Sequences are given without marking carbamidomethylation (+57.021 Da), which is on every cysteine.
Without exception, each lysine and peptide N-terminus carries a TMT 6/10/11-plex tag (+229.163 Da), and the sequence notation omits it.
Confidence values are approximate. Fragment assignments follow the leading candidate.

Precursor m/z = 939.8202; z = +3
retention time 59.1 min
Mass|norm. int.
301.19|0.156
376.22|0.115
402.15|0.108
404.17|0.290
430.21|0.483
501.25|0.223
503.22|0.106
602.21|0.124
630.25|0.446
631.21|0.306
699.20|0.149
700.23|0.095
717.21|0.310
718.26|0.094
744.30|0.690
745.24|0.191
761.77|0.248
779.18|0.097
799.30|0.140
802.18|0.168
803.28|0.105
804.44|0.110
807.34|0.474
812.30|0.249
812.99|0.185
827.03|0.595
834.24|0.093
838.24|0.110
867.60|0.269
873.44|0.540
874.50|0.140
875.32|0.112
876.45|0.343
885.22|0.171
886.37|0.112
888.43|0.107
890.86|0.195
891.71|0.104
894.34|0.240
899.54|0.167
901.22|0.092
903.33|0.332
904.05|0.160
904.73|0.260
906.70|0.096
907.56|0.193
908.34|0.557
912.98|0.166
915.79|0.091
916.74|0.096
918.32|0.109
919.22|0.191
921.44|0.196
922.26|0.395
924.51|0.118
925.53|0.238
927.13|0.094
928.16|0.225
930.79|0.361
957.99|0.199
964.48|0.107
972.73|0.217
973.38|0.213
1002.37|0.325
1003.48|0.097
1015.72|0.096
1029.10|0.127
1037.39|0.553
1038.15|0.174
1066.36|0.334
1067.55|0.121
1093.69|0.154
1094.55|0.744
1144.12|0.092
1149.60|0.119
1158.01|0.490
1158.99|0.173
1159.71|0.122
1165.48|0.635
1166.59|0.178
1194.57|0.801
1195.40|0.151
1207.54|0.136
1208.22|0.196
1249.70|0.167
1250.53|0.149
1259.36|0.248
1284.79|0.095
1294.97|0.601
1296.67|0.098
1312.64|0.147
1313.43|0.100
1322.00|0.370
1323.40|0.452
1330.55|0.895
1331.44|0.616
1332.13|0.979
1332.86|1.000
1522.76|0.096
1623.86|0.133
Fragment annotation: 404.17 (y4), 503.22 (y5), 744.30 (y7), 873.44 (y8), 1002.37 (y9), 1165.48 (y10), 1522.76 (y11), 761.77 (y11^2), 1623.86 (y12), 812.30 (y12^2), 876.45 (y13^2), 957.99 (y14^2), 1259.36 (y19^2), 301.19 (b1), 430.21 (b2), 501.25 (b3), 630.25 (b4), 717.21 (b5), 903.33 (b6), 1066.36 (b7), 827.03 (b10^2), 908.34 (b11^2), 973.38 (b12^2), 1037.39 (b13^2), 1158.01 (b15^2), 1207.54 (b16^2), 1322.00 (b19^2), 899.54 (b11-18^2), 402.15 (a2), 602.21 (a4), 1094.55 (y16^2 or b14^2), 1194.57 (y18^2 or b8), 718.26 (b5 isotope), 745.24 (y7 isotope), 874.50 (y8 isotope), 1003.48 (y9 isotope), 1067.55 (b7 isotope), 1166.59 (y10 isotope)
Peptide call: AEAESWYQTKYEELQVTAGR [confident, 99%]
Elemental formula: C120[13C]8H195N29[15N]2O40 | Calculated monoisotopic mass: 2816.4387 Da | Precursor mass error: +0.0 ppm | Cleavages seen: 16 of 19 | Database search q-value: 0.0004 | Observed mass: 2816.439 Da | Order taken from the database: L14-Q15, T17-G19

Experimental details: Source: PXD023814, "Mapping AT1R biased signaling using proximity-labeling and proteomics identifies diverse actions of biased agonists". The sample under study is from Homo sapiens. The sample: material: cells (streptavidin-enriched proximity-labeled proteins); genotype: doxycycline-inducible AT1R-APEX overexpression; extract: biotin-streptavidin enrichment; method: TMT multiplexed labeling, Orbitrap. The protein sample was treated with trypsin for digestion. How were the ions fragmented? By CID. The fragment scans are low resolution (about ±0.5 m/z).